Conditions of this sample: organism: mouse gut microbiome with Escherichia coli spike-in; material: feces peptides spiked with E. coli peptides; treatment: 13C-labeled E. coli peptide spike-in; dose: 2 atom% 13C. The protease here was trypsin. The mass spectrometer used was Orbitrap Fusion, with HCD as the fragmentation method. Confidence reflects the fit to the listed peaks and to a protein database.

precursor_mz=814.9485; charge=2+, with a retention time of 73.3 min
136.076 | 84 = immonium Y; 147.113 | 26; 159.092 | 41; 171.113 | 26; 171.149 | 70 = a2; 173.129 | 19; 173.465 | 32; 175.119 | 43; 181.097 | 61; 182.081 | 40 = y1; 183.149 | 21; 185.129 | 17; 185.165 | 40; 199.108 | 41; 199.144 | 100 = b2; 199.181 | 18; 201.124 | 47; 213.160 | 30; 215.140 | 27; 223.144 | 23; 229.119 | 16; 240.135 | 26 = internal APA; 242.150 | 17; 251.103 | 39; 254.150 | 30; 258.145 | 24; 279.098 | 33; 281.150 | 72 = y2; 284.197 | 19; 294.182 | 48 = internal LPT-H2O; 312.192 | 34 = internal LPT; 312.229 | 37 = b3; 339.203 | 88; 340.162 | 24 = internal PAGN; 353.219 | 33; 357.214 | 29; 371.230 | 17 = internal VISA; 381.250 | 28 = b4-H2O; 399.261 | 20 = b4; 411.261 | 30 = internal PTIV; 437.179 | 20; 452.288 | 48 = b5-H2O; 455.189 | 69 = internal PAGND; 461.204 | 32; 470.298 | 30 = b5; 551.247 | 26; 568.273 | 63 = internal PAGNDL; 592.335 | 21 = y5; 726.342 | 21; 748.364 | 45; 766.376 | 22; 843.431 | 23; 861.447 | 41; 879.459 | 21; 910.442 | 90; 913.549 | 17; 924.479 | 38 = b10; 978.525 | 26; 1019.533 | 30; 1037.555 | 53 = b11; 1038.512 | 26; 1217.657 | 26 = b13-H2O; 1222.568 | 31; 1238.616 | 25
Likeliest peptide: VVISAPAGNDLPTIVY, 99%
PTMs: none; Chemical formula: C75H121N17O23; Error: +0.2 ppm; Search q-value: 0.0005; Observed mass: 1627.882 Da; Cleavage: one end was not made by the enzyme; Residues the ladder does not order: P6-D10, P12-I14